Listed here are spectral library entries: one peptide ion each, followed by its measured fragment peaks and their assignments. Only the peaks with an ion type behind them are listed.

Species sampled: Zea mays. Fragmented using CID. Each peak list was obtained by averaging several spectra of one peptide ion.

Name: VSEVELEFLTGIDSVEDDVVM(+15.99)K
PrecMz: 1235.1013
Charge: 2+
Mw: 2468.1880
mass: [294.143, 445.181, 544.257, 657.336, 658.348, 722.333, 786.376, 851.375, 933.442, 1028.502, 1037.465, 1046.531, 1147.568, 1152.494, 1186.580, 1226.083, 1322.583, 1323.604]
RelativeIntensity: [28, 22, 39, 36, 13, 19, 100, 61, 77, 29, 29, 88, 48, 76, 18, 34, 48, 42]
label: ["y2", "internal SEVE", "b5", "b6", "b6 13C", "y6", "b7", "y7", "b8", "b9-H2O", "y9", "b9", "b10", "y10", "b11-H2O", "precursor-H2O++", "y12", "y12 13C"]
Confidence: near certain, 98%